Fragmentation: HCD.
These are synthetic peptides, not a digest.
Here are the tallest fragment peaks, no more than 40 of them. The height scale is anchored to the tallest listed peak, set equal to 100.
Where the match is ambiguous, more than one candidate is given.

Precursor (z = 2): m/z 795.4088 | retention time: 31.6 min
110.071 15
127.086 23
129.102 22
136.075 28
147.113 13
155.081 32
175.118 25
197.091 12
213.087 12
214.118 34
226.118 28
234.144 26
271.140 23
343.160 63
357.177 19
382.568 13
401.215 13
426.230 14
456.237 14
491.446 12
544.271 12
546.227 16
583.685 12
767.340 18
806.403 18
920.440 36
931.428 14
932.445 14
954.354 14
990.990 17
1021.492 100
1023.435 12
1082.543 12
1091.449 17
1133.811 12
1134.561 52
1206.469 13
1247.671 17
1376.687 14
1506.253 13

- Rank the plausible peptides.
  #1 VNELITNSQSEISR	0.99

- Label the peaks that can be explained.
  175.118	y1
806.403	y7
920.440	y8
1021.492	y9
1134.561	y10
1247.671	y11
1376.687	y12
214.118	b2
343.160	b3
456.237	b4
197.091	b2-NH3
357.177	internal NEL

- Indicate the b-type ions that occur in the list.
  b2, b3 and b4.

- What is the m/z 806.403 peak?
  That peak, m/z 806.403, is y7: the last 7 residues (SQSEISR), charge 1+.